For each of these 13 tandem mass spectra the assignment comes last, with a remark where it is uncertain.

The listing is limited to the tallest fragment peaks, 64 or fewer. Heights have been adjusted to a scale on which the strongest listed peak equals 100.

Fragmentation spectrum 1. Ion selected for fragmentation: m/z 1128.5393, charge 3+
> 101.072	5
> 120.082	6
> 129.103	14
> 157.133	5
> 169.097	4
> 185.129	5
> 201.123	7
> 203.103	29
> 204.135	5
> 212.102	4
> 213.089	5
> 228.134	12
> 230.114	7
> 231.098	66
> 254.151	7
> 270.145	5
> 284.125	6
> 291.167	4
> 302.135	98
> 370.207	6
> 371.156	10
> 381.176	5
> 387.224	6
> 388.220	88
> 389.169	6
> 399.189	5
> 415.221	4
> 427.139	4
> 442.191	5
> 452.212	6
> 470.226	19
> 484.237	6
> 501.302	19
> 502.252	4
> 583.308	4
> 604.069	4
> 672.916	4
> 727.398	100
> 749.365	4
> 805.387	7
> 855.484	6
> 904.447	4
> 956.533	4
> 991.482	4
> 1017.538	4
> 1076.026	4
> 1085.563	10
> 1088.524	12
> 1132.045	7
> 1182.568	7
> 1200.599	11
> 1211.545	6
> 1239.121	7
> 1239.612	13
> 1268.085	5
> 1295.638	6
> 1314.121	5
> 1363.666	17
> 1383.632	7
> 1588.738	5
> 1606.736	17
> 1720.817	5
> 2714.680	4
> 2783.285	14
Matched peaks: immonium F at 120.082 | y1-H2O at 129.103 | internal AL-CO at 157.133 | internal AL at 185.129 | internal LS at 201.123 | a2 at 203.103 | y2 at 204.135 | b2-H2O at 213.089 | internal LN at 228.134 | b2 at 231.098 | b3-H2O at 284.125 | y3 at 291.167 | b3 at 302.135 | y4-H2O at 370.207 | a4 at 387.224 | y4 at 388.220 | b4 at 415.221 | b5-H2O at 484.237 | y5 at 501.302 | b5 at 502.252 | b6-H2O at 583.308 | y7 at 727.398 | y8 at 855.484 | y9 at 956.533 | y19++ at 1076.026 | y10 at 1085.563 | y20-NH3++ at 1132.045 | y11 at 1200.599 | y12 at 1363.666 | y25-NH3++ at 1383.632 | y14-H2O at 1588.738 | y14 at 1606.736 | y25 at 2783.285
Potential peptides:
- TEALSVSASEEEGLNFLNEYDETKPELPSGK, probability 99%
Matched intensity: 76%
Residues whose order the peaks leave open: T1-E2, S7-E12, G13-L17, N18-E19, P25-E26, G30-K31

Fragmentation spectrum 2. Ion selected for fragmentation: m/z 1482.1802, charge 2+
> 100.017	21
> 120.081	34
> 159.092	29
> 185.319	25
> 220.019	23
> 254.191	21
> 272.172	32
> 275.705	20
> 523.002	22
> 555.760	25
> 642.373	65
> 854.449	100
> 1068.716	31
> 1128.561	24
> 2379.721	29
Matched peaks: immonium F at 120.081 | immonium W at 159.092 | y2 at 272.172 | y5 at 642.373 | y7 at 854.449
Potential peptides:
- LLDDGFGM[Oxidation]DPFPDDLTASWPDWALPR, probability 60%

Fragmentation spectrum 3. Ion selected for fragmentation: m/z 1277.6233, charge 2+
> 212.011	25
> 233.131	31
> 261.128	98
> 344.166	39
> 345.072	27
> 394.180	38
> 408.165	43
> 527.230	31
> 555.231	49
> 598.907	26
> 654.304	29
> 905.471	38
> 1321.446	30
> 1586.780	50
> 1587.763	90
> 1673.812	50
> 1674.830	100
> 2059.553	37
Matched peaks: a2 at 233.131 | b2 at 261.128 | b3-CH4SO at 344.166 | internal M[Oxidation]FV at 394.180 | b3 at 408.165 | b4 at 555.231 | b5 at 654.304 | y8 at 905.471 | y14 at 1586.780 | y15 at 1673.812 | y15 isotope at 1674.830
Potential peptides:
- M[Oxidation]LM[Oxidation]FVNISPLEENVSESLNSLR, probability 90%
Matched intensity: 68%
Residues whose order the peaks leave open: M1-L2, N6-I7, P9-V14, S15-R22

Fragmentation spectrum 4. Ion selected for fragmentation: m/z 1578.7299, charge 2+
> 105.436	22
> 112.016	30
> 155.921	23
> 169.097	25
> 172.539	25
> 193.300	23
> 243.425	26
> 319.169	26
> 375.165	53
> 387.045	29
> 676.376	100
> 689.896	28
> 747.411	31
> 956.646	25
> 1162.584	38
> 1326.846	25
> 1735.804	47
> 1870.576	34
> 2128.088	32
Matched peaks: y3 at 319.169 | internal PYN at 375.165 | y6 at 676.376 | y7 at 747.411 | y11 at 1162.584
Potential peptides:
- EFQDAPYNEVTGAPAQFEGTEQAPFLGSR, probability 60%

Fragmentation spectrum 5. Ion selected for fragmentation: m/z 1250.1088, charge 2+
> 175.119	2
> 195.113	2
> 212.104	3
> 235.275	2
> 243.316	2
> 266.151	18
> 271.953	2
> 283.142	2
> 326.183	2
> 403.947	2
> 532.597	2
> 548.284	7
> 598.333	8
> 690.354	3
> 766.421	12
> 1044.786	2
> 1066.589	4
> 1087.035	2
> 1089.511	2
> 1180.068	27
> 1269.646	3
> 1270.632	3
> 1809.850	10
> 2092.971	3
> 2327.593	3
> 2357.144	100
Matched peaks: y1 at 175.119 | internal PP at 195.113 | internal PN at 212.104 | internal APP at 266.151 | internal APN at 283.142 | y3-NH3 at 326.183 | internal PPAPNA at 548.284 | y6 at 598.333 | b8 at 690.354 | y8 at 766.421 | y13 at 1269.646 | y19 at 1809.850 | y25 at 2357.144
Potential peptides:
- AAPPAPNAPAAGEDTTETAPAPGTPAR, probability 60%

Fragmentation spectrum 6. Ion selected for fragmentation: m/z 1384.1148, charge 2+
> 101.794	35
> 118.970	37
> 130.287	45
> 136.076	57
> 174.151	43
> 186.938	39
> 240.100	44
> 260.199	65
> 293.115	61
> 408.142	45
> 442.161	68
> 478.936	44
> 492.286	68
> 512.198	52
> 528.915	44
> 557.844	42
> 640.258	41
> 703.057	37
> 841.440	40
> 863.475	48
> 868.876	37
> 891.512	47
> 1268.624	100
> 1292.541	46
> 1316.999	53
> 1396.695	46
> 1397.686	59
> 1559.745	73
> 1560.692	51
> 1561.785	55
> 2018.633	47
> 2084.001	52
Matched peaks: immonium Y at 136.076 | y2 at 260.199 | b2 at 293.115 | b3 at 408.142 | y4 at 492.286 | y10 at 1268.624 | y12 at 1396.695 | y12 isotope at 1397.686 | y13 at 1559.745
Potential peptides:
- YEDSQQEEAQYGAMFQEQLMTLK, probability 90%
Matched intensity: 35%
Residues whose order the peaks leave open: Y1-E2, S4-Q10, G12-A13, M14-L19, M20-T21, L22-K23

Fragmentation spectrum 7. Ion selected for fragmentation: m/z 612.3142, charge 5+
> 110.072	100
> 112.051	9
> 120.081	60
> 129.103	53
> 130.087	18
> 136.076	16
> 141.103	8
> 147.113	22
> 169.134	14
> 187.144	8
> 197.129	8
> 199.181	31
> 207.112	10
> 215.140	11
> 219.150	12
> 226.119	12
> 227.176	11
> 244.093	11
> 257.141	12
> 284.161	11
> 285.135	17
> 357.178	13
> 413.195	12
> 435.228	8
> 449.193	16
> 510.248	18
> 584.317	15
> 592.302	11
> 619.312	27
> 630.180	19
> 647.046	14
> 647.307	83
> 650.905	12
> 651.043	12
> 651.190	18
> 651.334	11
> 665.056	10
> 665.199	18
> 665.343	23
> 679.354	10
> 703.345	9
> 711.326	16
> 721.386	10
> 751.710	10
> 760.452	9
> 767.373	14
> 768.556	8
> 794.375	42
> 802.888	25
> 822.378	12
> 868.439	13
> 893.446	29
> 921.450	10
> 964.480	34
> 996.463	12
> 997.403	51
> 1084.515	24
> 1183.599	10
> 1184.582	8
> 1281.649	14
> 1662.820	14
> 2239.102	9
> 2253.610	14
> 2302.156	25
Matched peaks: immonium H at 110.072 | immonium F at 120.081 | y1-H2O at 129.103 | y1-NH3 at 130.087 | y1 at 147.113 | internal AGP at 226.119 | internal NE at 244.093 | a2 at 257.141 | b2 at 285.135 | internal NEI at 357.178 | b4 at 413.195 | b5 at 510.248 | y5 at 584.317 | y10++ at 592.302 | a6 at 619.312 | b6 at 647.307 | b7 at 794.375 | y7 at 868.439 | b8 at 893.446 | b9 at 964.480 | y9 at 1084.515 | y10 at 1183.599 | b15 at 1662.820
Potential peptides:
- HFAGPHFVAVNNKNEIVVTDFHNHSVK, probability 99%
Matched intensity: 53%
Residues whose order the peaks leave open: H1-F2, A3-G4, V10-E15, I16-V17, T19-D20, F21-H22, N23-V26

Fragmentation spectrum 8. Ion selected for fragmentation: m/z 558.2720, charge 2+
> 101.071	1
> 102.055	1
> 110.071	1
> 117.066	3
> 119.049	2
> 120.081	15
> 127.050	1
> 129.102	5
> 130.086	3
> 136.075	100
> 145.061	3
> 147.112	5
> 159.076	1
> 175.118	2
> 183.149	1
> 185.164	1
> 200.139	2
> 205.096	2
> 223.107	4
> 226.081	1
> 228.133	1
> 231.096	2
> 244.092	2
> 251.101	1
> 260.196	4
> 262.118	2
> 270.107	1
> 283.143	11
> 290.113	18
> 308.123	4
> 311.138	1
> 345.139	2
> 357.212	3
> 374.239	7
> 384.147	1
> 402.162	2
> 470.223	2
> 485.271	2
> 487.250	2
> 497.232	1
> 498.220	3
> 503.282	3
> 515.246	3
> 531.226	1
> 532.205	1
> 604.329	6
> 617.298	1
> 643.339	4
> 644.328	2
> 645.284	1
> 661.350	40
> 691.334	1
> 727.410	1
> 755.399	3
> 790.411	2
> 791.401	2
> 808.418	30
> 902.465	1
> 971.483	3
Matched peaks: immonium E at 102.055 | a2 at 117.066 | immonium F at 120.081 | b2-H2O at 127.050 | y1-H2O at 129.102 | y1-NH3 at 130.086 | immonium Y at 136.075 | b2 at 145.061 | y1 at 147.112 | internal GT at 159.076 | internal NL-CO at 200.139 | internal FG at 205.096 | internal SY-CO at 223.107 | internal EN-H2O at 226.081 | internal NL at 228.133 | internal TE at 231.096 | internal EN at 244.092 | internal SY at 251.101 | y2 at 260.196 | internal YF-CO at 283.143 | b3-H2O at 290.113 | b3 at 308.123 | internal YF at 311.138 | internal TEN at 345.139 | y3-NH3 at 357.212 | y3 at 374.239 | internal GTEN at 402.162 | y4-H2O at 485.271 | y4 at 503.282 | y5 at 604.329 | y6-H2O at 643.339 | y6-NH3 at 644.328 | y6 at 661.350 | y7-H2O at 790.411 | y7 at 808.418 | y8 at 971.483
Potential peptides:
- GSYFGTENLK, probability 99%
Matched intensity: 88%
Residues whose order the peaks leave open: G1-S2

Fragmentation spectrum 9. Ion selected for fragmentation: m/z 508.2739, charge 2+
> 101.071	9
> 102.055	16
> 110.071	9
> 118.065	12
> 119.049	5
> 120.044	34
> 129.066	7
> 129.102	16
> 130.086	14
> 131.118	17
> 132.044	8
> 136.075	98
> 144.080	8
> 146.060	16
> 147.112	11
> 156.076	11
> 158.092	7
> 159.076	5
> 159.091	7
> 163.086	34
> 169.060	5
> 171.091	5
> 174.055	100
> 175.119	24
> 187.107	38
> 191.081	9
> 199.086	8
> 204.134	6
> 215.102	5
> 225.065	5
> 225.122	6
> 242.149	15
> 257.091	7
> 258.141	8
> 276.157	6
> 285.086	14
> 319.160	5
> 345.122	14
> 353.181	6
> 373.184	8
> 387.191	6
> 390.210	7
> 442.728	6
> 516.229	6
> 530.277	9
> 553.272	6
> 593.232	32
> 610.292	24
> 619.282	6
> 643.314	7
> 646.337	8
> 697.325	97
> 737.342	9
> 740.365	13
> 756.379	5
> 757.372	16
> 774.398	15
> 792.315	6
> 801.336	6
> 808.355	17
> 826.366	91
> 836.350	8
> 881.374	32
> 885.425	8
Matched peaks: immonium Q at 101.071 | immonium E at 102.055 | y1-H2O at 129.102 | y1-NH3 at 130.086 | y1 at 147.112 | b2-NH3 at 225.122 | b2 at 242.149 | y2-H2O at 258.141 | y2 at 276.157 | b3-NH3 at 353.181 | y3-H2O at 387.191 | y7-H2O++ at 442.728 | y4-NH3 at 516.229 | y5 at 646.337 | y6-NH3 at 757.372 | y6 at 774.398 | y7-NH3 at 885.425
Potential peptides:
- LQQLQEEK, probability 90%
Matched intensity: 16%
Residues whose order the peaks leave open: L1-Q2, L4-E6

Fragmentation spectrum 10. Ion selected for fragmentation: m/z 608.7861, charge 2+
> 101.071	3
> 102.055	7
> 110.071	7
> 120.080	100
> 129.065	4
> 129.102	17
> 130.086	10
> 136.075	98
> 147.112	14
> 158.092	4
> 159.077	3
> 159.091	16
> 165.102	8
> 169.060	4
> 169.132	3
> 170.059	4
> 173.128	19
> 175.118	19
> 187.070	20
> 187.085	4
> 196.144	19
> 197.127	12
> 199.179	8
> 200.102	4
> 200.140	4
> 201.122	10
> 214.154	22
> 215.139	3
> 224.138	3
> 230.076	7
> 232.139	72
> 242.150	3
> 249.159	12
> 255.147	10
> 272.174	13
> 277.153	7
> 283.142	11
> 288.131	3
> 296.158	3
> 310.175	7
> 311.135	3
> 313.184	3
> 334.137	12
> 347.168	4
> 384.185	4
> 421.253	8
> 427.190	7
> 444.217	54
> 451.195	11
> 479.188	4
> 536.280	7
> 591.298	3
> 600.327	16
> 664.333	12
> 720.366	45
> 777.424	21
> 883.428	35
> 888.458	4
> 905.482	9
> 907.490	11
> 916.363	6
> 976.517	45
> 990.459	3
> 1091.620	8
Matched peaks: a1 at 102.055 | immonium F at 120.080 | immonium Y at 136.075 | y1-NH3 at 158.092 | a2 at 159.077 | b2-H2O at 169.060 | y1 at 175.118 | b2 at 187.070 | y2 at 232.139 | internal YL-CO at 249.159 | internal YL at 277.153 | internal FY-CO at 283.142 | internal FY at 311.135 | b3 at 334.137 | y3 at 347.168 | y4-NH3 at 427.190 | y4 at 444.217 | b4-H2O at 479.188 | y6 at 720.366 | y7 at 883.428
Potential peptides:
- EGFYLYPDGR, probability 99%
Matched intensity: 56%
Residues whose order the peaks leave open: E1-G2, L5-Y6

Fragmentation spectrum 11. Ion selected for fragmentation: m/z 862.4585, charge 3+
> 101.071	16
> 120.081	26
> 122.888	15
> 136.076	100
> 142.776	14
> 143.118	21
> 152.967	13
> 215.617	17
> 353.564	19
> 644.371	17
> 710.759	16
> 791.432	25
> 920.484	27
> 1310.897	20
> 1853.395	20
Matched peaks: immonium Q at 101.071 | immonium F at 120.081 | immonium Y at 136.076 | a2 at 143.118 | y5 at 644.371 | y6 at 791.432 | y7 at 920.484
Potential peptides:
- VAIDILIEHGLEAYQEFLVQER, probability 60%

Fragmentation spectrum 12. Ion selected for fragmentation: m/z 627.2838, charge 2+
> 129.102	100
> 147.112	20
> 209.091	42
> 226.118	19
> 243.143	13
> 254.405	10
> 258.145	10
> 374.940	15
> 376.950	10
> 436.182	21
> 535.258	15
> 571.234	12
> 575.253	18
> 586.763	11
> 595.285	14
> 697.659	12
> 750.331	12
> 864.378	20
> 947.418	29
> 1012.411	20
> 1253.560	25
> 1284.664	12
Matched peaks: y1-H2O at 129.102 | y1 at 147.112 | b2-NH3 at 226.118 | b2 at 243.143 | y2-H2O at 258.145 | y3 at 436.182 | y4 at 535.258 | y6 at 750.331 | y7 at 864.378 | y8-CH4SO at 947.418
Potential peptides:
- NKM[Oxidation]NSQVC[Carbamidomethyl]EK, probability 99%
Matched intensity: 56%
Residues whose order the peaks leave open: N1-K2, S5-Q6, C8-E9

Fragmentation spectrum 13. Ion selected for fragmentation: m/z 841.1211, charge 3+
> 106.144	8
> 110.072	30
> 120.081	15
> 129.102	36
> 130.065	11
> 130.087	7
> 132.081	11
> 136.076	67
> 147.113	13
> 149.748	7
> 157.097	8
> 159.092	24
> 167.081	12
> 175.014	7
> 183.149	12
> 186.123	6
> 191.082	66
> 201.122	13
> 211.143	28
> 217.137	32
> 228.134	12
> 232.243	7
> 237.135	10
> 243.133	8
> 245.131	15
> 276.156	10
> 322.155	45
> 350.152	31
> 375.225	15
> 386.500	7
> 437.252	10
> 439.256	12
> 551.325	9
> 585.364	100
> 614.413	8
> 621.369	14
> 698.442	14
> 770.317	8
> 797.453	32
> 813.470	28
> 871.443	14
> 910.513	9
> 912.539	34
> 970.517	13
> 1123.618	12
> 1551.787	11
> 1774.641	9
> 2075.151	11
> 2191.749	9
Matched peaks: immonium H at 110.072 | y1-H2O at 129.102 | y1-NH3 at 130.087 | immonium Y at 136.076 | y1 at 147.113 | internal GV at 157.097 | immonium W at 159.092 | internal IP-CO at 183.149 | internal TV at 201.122 | internal IP at 211.143 | internal AGV at 228.134 | internal VH at 237.135 | y2 at 276.156 | a2 at 322.155 | b2 at 350.152 | y3 at 375.225 | internal TVHV at 437.252 | internal DIPI at 439.256 | y5 at 585.364 | y6 at 698.442 | y7 at 813.470 | b7 at 871.443 | y8 at 912.539 | b8 at 970.517 | b21++ at 1123.618
Potential peptides:
- YWAITVHVPMPSAGVVDIPIVEK, probability 90%
Matched intensity: 64%
Residues whose order the peaks leave open: Y1-W2, A3-H7, P9-V15, P19-I20

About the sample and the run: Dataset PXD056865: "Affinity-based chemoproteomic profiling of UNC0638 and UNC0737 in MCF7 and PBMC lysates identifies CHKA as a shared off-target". Biological source: Homo sapiens. Affinity-based chemoproteomics was used to find protein targets of the G9a/GLP inhibitor UNC0638 and its inactive control UNC0737. A biotinylated UNC0638 analogue on streptavidin beads enriched binders from MCF7 or PBMC lysates pre-incubated with DMSO, UNC0638 or UNC0737 as competitors. The proteins were cleaved with trypsin. Note that the instrument was Q Exactive. Fragment m/z values are singly charged equivalents where a charge could be assigned, and as recorded otherwise.